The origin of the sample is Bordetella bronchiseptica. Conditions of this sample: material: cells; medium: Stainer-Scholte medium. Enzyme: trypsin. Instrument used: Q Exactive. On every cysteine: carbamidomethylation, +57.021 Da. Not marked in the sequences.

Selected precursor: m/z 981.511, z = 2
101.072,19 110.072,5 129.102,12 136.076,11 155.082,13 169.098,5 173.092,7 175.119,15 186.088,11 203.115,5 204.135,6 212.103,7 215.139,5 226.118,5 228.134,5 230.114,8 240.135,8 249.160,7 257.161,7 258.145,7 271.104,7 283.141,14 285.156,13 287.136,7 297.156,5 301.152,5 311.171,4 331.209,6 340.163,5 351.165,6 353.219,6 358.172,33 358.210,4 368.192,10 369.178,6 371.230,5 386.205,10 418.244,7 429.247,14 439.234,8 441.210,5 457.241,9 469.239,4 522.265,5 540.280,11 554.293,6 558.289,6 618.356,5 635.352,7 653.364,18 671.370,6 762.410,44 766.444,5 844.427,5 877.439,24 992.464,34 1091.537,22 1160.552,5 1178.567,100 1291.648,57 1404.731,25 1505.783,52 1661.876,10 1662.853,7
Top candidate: ATQGVTLISVDDGSSLSGVR (confidence 99%)
Modified residues: none
Molecular formula: C81H140N24O32
Monoisotopic mass: 1961.0065 Da
Matched intensity: 82%
Bond coverage: 15 of 19
From protein: DNA gyrase subunit A (gyrA, A0ABR4RD27)
Precursor neutral mass: 1961.007 Da
Order not shown by the fragments: A1-T2, G13-S14, S15-L16, G18-V19
Assignments: y1 at 175.12, y3 at 331.21, y4 at 418.24, y6 at 618.36, y8 at 762.41, y9 at 877.44, y10 at 992.46, y11 at 1091.54, y12 at 1178.57, y13 at 1291.65, y14 at 1404.73, y15 at 1505.78, y17 at 1661.88, b2 at 173.09, b3 at 301.15, b4 at 358.17, b5 at 457.24, b6 at 558.29, b7 at 671.37, y2-NH3 at 257.16, y12-H2O at 1160.55, b2-H2O at 155.08, b3-H2O at 283.14, b4-H2O at 340.16, b5-H2O at 439.23, b6-H2O at 540.28, b7-H2O at 653.36, b8-H2O at 766.44, a5 at 429.25, int QG at 186.09, int TQ-H2O at 212.10, int TL at 215.14, int TQ at 230.11, int GVT-H2O at 240.14, int GVT at 258.15, int QGV at 285.16, int TQG at 287.14, int GVTL at 371.23, int TQGV at 386.21, immonium Q at 101.07